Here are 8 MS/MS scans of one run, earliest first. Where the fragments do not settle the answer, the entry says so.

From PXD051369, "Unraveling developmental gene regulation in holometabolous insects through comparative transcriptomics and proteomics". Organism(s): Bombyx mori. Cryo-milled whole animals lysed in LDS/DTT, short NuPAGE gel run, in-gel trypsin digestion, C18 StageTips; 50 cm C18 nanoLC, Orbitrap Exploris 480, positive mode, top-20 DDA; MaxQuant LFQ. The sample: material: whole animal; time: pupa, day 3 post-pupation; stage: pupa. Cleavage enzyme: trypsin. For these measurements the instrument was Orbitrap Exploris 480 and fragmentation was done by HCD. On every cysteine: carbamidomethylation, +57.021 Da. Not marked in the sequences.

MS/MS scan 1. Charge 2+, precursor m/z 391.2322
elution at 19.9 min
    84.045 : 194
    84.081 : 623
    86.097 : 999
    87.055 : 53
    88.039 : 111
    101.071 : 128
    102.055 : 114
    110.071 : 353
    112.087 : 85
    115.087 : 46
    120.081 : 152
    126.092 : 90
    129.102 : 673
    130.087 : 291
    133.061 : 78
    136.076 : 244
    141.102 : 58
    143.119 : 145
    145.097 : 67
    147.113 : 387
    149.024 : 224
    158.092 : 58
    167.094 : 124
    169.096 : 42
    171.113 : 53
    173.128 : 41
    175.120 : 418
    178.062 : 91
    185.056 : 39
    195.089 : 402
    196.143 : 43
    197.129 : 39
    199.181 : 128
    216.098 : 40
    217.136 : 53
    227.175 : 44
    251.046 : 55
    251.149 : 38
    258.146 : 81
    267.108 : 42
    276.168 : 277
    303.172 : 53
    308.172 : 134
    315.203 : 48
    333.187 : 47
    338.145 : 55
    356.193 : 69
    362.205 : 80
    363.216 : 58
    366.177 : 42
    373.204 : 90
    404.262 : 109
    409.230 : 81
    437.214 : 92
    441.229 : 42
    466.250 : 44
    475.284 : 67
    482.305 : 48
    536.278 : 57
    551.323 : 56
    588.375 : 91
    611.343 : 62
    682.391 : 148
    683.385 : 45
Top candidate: VAEHVVK, 90%
PTMs: none | Chemical formula: C35H60N10O10 | Calculated mass: 780.4494 Da | Precursor error: +0.6 ppm | Bond coverage: 6 of 6 | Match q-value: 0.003 | Neutral mass: 780.450 Da
Fragment matches:
- 84.045: immonium E-H2O
- 84.081: immonium K-NH3
- 102.055: immonium E
- 110.071: immonium H
- 129.102: y1-H2O
- 130.087: y1-NH3
- 143.119: a2
- 147.113: y1
- 171.113: b2
- 333.187: y6-NH3++
- 437.214: b4
- 482.305: y4
- 536.278: b5
- 611.343: y5
- 682.391: y6

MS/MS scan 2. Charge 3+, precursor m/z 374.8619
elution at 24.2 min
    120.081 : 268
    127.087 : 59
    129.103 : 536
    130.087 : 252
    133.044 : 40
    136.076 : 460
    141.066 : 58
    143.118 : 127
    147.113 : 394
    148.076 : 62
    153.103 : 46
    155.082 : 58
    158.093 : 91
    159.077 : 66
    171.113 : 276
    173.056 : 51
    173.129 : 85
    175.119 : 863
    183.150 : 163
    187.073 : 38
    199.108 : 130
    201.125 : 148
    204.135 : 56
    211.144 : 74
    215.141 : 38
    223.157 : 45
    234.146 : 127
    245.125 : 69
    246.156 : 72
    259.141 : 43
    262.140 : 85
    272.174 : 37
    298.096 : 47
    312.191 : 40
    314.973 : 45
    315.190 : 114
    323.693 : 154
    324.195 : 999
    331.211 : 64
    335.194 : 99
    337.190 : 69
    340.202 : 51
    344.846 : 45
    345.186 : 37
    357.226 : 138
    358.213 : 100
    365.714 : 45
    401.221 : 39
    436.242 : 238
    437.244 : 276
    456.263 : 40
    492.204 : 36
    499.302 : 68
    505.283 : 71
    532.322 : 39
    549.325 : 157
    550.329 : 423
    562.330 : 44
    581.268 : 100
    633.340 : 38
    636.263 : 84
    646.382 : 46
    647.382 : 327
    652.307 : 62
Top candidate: none found
Neutral mass: 1121.564 Da
Part of the spectrum fits: TPLTTSK (2+, m/z 374.22): y1 147.113, b2 199.108, y2 234.146, b3 312.191, y3 335.194, y4 436.242, y5 549.325, y6 646.382

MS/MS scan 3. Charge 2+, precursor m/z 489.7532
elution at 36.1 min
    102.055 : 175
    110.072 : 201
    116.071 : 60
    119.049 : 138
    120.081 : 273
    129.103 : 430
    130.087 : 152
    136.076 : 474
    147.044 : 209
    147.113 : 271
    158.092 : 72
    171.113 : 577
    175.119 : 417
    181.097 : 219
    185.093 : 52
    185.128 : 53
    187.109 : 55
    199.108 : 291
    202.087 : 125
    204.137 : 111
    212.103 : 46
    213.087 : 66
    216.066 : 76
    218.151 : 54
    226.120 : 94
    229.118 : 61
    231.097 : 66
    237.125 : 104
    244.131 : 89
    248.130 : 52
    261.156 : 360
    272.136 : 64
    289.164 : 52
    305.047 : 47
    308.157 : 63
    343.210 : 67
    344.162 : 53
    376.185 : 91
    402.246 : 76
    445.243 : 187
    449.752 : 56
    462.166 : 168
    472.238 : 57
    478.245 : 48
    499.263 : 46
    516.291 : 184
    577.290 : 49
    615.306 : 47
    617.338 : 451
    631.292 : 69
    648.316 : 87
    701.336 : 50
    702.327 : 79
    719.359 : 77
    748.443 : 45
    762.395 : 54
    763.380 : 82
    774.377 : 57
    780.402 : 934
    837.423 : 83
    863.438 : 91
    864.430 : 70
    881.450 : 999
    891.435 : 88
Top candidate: no confident match
Neutral mass: 977.492 Da

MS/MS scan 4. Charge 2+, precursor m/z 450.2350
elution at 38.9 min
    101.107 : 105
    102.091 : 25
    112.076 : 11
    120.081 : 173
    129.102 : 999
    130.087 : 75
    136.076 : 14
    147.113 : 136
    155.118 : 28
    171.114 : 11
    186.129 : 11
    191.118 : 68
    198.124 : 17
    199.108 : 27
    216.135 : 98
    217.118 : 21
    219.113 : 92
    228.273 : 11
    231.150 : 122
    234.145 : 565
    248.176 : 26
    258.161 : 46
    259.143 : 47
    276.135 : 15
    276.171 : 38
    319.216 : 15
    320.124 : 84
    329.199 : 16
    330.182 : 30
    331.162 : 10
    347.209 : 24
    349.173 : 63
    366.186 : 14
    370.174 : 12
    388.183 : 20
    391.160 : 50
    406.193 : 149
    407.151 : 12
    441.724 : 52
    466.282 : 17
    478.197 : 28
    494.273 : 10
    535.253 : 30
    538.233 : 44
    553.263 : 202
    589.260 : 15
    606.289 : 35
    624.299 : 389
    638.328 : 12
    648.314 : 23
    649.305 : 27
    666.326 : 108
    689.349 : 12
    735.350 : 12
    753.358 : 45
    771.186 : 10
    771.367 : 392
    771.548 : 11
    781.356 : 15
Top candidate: KM(+15.99)DSKFK, 85% / another sequence or form, 15%
PTMs: oxidation on M2 | Chemical formula: C39H66N10O12S | Calculated mass: 898.4582 Da | Precursor error: -3.1 ppm | Bond coverage: 6 of 6 | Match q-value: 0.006 | Neutral mass: 898.455 Da
Fragment matches:
- 101.107: a1
- 120.081: immonium F
- 129.102: y1-H2O
- 130.087: y1-NH3
- 147.113: y1
- 276.135: b2
- 276.171: y2-H2O
- 331.162: int DSK
- 391.160: b3
- 441.724: precursor-NH3++
- 478.197: b4
- 589.260: b5-NH3
- 606.289: b5
- 735.350: b6-H2O
- 753.358: b6
- 771.367: y6

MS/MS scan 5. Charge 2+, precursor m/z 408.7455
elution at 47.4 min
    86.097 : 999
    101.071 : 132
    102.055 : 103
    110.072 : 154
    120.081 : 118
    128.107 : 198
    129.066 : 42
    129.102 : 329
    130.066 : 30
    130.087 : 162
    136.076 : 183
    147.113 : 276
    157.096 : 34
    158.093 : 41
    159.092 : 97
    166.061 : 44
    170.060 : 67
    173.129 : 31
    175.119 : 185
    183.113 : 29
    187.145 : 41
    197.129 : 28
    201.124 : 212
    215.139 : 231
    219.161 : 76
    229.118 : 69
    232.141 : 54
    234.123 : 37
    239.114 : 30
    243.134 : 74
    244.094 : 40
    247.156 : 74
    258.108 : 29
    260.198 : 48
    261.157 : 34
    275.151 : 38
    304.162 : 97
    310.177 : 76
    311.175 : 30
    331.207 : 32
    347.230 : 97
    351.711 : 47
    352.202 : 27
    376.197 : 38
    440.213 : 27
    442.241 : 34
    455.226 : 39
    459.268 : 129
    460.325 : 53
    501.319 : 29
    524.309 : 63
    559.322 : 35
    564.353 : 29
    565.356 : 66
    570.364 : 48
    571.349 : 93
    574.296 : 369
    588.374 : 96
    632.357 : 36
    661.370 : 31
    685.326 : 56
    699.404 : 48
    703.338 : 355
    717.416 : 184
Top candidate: VEQLSLK, 80% / another sequence or form, 20%
Neutral mass: 815.476 Da
Fragment matches:
- 86.097: immonium L/I
- 101.071: immonium Q
- 102.055: immonium E
- 129.102: y1-H2O
- 130.087: y1-NH3
- 147.113: y1
- 201.124: a2
- 229.118: b2
- 260.198: y2
- 347.230: y3
- 570.364: y5-H2O
- 571.349: y5-NH3
- 588.374: y5
- 699.404: y6-H2O
- 717.416: y6

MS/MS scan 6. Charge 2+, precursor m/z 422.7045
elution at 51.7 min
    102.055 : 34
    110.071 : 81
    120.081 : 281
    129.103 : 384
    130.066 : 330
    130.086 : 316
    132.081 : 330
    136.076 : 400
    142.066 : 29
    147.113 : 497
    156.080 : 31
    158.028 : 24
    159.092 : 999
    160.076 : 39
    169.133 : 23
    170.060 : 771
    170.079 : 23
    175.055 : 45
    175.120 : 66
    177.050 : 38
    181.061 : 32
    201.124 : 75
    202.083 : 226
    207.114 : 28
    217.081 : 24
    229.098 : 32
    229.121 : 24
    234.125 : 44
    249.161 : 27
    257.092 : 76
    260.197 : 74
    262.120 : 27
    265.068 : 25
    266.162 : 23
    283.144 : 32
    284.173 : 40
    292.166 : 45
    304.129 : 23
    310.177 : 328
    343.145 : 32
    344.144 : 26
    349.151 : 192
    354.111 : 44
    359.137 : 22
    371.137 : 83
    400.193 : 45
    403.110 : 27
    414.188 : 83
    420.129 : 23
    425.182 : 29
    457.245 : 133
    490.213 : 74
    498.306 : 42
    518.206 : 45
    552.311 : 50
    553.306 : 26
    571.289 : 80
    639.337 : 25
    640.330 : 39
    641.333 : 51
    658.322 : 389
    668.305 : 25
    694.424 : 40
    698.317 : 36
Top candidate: no peptide assigned
Neutral mass: 843.394 Da

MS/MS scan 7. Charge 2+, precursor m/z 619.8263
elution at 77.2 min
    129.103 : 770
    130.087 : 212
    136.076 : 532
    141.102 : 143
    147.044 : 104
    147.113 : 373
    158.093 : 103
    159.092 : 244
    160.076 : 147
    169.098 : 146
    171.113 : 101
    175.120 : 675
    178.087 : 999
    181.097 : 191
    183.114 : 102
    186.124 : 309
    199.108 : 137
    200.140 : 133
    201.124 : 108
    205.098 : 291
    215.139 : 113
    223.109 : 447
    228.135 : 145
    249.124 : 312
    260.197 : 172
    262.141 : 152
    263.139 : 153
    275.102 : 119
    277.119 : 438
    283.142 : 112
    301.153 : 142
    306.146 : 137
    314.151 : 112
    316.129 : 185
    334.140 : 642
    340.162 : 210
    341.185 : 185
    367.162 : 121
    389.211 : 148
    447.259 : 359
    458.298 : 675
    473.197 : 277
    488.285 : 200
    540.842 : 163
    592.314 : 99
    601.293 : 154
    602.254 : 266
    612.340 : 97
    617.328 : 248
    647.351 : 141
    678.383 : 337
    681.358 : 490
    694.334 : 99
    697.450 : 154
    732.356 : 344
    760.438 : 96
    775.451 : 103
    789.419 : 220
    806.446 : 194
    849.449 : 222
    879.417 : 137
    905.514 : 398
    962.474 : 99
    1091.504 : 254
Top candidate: FELPAPPDQPK, 60% / another sequence or form, 40%
Neutral mass: 1237.638 Da
Fragment matches:
- 129.103: y1-H2O
- 130.087: y1-NH3
- 147.113: y1
- 249.124: a2
- 277.119: b2
- 341.185: y6++
- 681.358: y6
- 849.449: y8

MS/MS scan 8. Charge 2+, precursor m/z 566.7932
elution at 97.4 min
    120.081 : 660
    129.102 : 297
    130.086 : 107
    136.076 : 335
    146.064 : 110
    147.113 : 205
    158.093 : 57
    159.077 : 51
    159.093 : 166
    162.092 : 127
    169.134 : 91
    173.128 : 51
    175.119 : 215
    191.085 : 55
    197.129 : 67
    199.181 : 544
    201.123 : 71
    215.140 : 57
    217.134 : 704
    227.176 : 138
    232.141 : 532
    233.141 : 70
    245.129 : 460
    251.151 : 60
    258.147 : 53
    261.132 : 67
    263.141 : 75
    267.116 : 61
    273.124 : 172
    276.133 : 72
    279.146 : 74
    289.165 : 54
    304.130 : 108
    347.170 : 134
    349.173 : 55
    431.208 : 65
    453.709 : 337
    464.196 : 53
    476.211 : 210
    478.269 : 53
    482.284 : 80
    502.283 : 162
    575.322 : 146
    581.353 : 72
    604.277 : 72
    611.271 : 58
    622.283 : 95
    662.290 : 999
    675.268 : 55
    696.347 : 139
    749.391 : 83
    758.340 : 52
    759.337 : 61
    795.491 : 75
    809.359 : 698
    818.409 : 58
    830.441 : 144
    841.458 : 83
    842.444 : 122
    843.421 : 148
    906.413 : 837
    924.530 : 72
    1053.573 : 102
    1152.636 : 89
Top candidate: LLPFWEDGR, 99%
PTMs: none | Chemical formula: C54H77N13O14 | Calculated mass: 1131.5713 Da | Precursor error: +0.5 ppm | Bond coverage: 7 of 8 | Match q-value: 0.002 | Neutral mass: 1131.572 Da
Fragment matches:
- 120.081: immonium F
- 158.093: y1-NH3
- 159.093: immonium W
- 175.119: y1
- 199.181: a2
- 217.134: int PF-CO
- 227.176: b2
- 232.141: y2
- 245.129: int PF
- 347.170: y3
- 431.208: int PFW
- 453.709: y7++
- 476.211: y4
- 662.290: y5
- 809.359: y6
- 906.413: y7
Further peaks fit a co-eluting peptide: MSATGVVEETLVHIGR (3+, m/z 566.97): y4 482.284, y5 581.353, y8 924.530, y9 1053.573, y10 1152.636